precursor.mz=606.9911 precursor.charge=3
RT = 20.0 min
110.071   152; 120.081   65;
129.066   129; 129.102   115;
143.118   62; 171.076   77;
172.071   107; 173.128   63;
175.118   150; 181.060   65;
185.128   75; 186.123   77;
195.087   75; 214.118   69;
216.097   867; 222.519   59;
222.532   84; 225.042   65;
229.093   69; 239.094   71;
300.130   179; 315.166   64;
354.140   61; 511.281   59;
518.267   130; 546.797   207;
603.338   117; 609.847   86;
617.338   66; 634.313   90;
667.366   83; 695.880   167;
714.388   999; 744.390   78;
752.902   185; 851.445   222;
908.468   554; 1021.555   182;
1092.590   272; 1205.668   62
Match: SINRDKHLAVAYFQ(deam)R [0.50]
Fragment ions: {"714.388": "b6", "851.445": "b7", "752.902": "y12^2+", "110.071": "immonium H", "175.118": "y1", "603.338": "b11^2+", "744.390": "y12-NH3^2+", "617.338": "y10^2+", "120.081": "immonium F", "315.166": "b3", "173.128": "a2", "1205.668": "b11"}

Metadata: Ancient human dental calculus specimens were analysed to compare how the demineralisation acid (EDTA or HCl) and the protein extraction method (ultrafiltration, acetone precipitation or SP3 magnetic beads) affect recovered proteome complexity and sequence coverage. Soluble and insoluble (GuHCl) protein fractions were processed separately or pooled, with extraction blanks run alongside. Recorded for this sample: organism: Homo sapiens; material: ancient dental calculus; protein fraction: insoluble (GuHCl). Proteins were cut into peptides with trypsin.